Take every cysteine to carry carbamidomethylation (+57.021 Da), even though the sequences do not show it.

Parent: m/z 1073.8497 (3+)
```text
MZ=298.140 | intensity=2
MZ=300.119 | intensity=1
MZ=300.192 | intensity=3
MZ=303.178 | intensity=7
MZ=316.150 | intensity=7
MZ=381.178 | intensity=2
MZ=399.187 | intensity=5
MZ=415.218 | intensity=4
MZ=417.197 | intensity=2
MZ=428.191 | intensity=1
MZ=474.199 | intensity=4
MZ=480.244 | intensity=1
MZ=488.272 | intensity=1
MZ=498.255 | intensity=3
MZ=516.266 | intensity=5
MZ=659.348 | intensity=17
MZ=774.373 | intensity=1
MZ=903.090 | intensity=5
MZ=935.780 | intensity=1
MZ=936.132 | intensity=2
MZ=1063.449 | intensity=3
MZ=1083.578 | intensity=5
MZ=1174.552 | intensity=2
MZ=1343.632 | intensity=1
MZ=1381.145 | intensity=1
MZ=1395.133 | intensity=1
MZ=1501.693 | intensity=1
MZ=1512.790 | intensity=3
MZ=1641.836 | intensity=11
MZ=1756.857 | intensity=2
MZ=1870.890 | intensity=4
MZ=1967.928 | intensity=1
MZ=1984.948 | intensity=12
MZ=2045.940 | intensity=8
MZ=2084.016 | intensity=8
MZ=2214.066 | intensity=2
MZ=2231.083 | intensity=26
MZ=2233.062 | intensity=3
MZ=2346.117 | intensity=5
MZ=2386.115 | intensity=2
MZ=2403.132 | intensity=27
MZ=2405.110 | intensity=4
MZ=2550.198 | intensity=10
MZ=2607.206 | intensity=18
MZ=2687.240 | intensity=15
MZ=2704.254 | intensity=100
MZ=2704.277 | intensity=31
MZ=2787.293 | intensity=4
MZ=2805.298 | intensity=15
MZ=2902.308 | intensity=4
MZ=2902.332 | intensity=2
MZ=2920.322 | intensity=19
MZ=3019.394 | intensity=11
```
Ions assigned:
ion	m/z
internal VDT-H2O	298.14
b3	300.19
y2	303.18
internal VDT	316.15
b4	415.22
internal PGFGD	474.20
a5	488.27
b5-H2O	498.26
b5	516.27
y5	659.35
y6	774.37
y9	1083.58
y23-H2O++	1343.63
y26-NH3++	1501.69
y12	1512.79
y13	1641.84
y14	1756.86
y15	1870.89
y16-NH3	1967.93
y16	1984.95
y17	2084.02
y18-NH3	2214.07
y18	2231.08
y19	2346.12
y20-NH3	2386.12
y20	2403.13
y21	2550.20
y22	2607.21
y23-NH3	2687.24
y23	2704.28
y24-H2O	2787.29
y24	2805.30
y25-H2O	2902.33
y26	3019.39
Interpretation: TVVDTPGFGDFVNNDESWRPIVDNIEQR - 0.99
Chemical formula: C141H211N39O48; Calculated monoisotopic mass: 3218.5269 Da; Precursor error: +0.1 ppm; Cleavages seen: 19 of 27; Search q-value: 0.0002; Precursor neutral mass: 3218.527 Da

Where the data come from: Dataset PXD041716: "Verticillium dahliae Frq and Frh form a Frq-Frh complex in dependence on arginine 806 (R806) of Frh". The sample comes from Verticillium dahliae JR2. Sample conditions: strain: JR2; material: mycelium; medium: simulated xylem medium; time: 2 days; extract: GFP pull-down eluate. The enzyme used for digestion was trypsin. Instrument | Q Exactive HF. Fragments with a clear isotope pattern were recalculated as singly charged ions.